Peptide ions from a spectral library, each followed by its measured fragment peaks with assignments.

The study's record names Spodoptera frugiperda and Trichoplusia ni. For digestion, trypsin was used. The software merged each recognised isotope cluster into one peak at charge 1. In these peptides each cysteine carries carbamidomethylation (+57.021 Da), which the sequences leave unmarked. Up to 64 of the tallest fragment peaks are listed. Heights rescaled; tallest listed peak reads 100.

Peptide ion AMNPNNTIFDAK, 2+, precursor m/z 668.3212
127.087 20
129.103 3 y1-H2O
136.076 2
147.113 4 y1
149.045 3
150.732 2
167.056 4
175.090 32 a2
178.234 12
195.077 3
203.085 18 b2
212.103 5 internal NP
218.150 19 y2
225.044 3
239.095 8
246.091 4 internal MN
285.009 3
295.418 3
299.062 3
317.128 4 b3
326.148 9 internal NPN
333.178 7 y3
341.016 3
355.070 23
359.027 88
429.089 8
430.087 12
480.244 21 y4
540.276 3 internal PNNTI
558.770 2 y10-NH3^2
593.332 7 y5
625.318 3
687.358 3
687.653 2
694.376 3 y6
802.373 9
808.415 11 y7
922.470 14 y8
1002.489 3 y9-NH3
1019.516 100 y9
1099.508 11
1116.532 3 y10-NH3
1133.563 18 y10
1275.552 8
1276.577 3
Est. probability: 0.99

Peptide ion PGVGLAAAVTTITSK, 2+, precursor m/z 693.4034
120.081 6
129.102 13 y1-H2O
135.233 5
145.693 5
147.113 12 y1
155.082 61 b2
170.256 6
175.119 7
207.863 7
234.144 12 y2
254.151 26 b3
283.174 7 a4
311.171 37 b4
335.193 32 y3
396.260 33 a5
424.253 25 b5
467.297 8
549.328 11 y5
593.362 8
630.317 10
642.287 34
650.379 21 y6
664.295 25
672.300 48
675.311 14
749.437 11 y7
820.479 24 y8
891.519 48 y9
902.489 10
962.555 100 y10
1043.578 11
1075.632 26 y11
1132.656 76 y12
1349.697 44
Est. probability: 0.99

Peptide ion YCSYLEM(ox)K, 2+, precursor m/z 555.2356
110.072 24
115.087 2
119.049 5
120.081 10
122.072 3
129.102 26 y1-H2O
130.069 5
130.086 13 y1-NH3
133.043 7 imm(C(cam))
136.076 100 imm(Y)
141.102 7
143.118 9
145.097 3
147.113 18 y1
157.097 3
158.092 3
159.092 3
169.097 5
171.113 4
173.092 3
175.090 8
175.119 14
181.097 36
183.055 4
185.092 4
201.124 9
203.085 4
207.113 7
215.139 3
216.099 4
219.113 3
229.118 5
230.150 9 y2-CH4SO
233.092 5
243.133 4
244.166 3
251.105 10
260.197 4
272.173 6
294.148 14 y2
296.107 3 a2
300.155 4
307.075 4
318.112 6
324.102 5 b2
341.182 8
359.194 5 y3-CH4SO
364.187 4 internal SYL
393.123 3 b3-H2O
405.180 5 y3-H2O
411.133 4 b3
423.193 3 y3
451.233 5
472.279 5 y4-CH4SO
536.277 6 y4
564.317 3
635.348 6
699.336 2 y5
722.376 22 y6-CH4SO
786.368 6 y6
882.402 6 y7-CH4SO
937.478 5
1062.534 2
1095.588 2
Est. probability: 0.99

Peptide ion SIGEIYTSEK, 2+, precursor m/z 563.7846
120.081 2
126.450 2
128.106 2
129.102 4 y1-H2O
141.421 2
147.113 3 y1
147.389 3
147.412 14
147.424 2
147.445 3
171.113 4 internal IG
173.129 89 a2
180.102 27
182.183 3
199.105 4
201.124 17 b2
204.134 4
206.208 2
211.119 3
228.148 3
244.166 9
254.176 3
258.146 3 b3
264.781 2
275.170 3
281.352 2
289.156 4
300.157 9 internal IGE
327.810 2
343.235 4
363.189 11 y3
396.227 3
420.250 3
444.279 4
464.236 9 y4
505.286 4
506.798 3
545.312 4
623.355 3
627.300 15 y5
639.604 3
651.359 25
740.387 11 y6
764.373 14
839.506 20
840.495 3
865.416 39
867.410 4
908.444 4 y8-H2O
926.448 100 y8
Est. probability: 0.99